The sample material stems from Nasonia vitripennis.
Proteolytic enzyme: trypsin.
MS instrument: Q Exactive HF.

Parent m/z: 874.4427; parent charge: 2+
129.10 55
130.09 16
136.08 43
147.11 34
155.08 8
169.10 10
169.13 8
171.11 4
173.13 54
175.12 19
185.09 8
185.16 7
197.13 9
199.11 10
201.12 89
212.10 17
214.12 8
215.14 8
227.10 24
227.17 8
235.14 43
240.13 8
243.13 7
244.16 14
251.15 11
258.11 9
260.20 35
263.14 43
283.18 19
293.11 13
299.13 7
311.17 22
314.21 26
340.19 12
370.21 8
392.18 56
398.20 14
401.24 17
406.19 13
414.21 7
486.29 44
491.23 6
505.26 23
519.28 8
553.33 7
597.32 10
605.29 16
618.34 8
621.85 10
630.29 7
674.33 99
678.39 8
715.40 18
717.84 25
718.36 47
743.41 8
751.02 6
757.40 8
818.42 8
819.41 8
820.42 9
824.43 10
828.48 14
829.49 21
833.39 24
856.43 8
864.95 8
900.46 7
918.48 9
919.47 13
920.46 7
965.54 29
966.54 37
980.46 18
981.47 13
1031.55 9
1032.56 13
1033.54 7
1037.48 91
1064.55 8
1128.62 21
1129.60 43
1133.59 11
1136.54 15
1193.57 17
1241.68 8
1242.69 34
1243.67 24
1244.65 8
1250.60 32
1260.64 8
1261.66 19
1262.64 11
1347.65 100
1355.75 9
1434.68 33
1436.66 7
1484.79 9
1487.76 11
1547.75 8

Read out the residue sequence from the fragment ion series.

With m/z 874.4427 and charge 2+, the precursor has a neutral mass of 1746.871 Da.

y ions: C-terminus first, starting mass water plus a proton (19.018):
y1 175.12: +156.10 = R
y? 491.23: +316.11 = an unread stretch
y? 605.29: +114.06 = N
y? 718.36: +113.07 = L/I
y? 833.39: +115.03 = D
y? 980.46: +147.07 = F
y? 1037.48: +57.02 = G
y? 1136.54: +99.06 = V
y? 1193.57: +57.03 = G
y? 1250.60: +57.03 = G
y? 1347.65: +97.05 = P
y? 1434.68: +87.03 = S
y? 1547.75: +113.07 = L/I
The gap from the last y ion to the whole peptide (MH+) is 200.13, which corresponds to a gap, perhaps L/I + S, or T + V

Beginning at a proton (1.007), read the b ions from the N-terminus:
b2 201.12: +200.11 = a gap, perhaps L/I + S, or T + V
b3 314.21: +113.09 = L/I
b4 401.24: +87.03 = S

The steps fix [200.11 Da]LSPGGVGFDLN[316.11 Da]R, where a mass stands for residues that they leave open. L stands for leucine or isoleucine, which have the same mass.

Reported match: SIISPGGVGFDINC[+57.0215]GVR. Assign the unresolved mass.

The gap of 200.11 is SI, calculated 200.116.
The gap of 316.11 is C[+57.0215]GV, calculated 316.121.
Peptide mass: 1746.872 Da (calculated).

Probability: 0.99
What each peak is:
173.13	a2
175.12	y1
201.12	b2
212.10	internal PGG
214.12	internal GGV
299.13	internal SPGG
311.17	internal PGGV
314.21	b3
401.24	b4
491.23	y4
605.29	y5
674.33	y13++
717.84	y14++
718.36	y6
833.39	y7
980.46	y8
1037.48	y9
1136.54	y10
1193.57	y11
1250.60	y12
1347.65	y13
1434.68	y14
1547.75	y15
Probably mixed in: VYEILYHLTQPEIK/2 at m/z 873.48, with y1 147.11, y2 260.20, b2 263.14, b3 392.18, y4 486.29, b4 505.26, y6 715.40, y7 828.48, b7 918.48, y8 965.54, b8 1031.55, y10 1241.68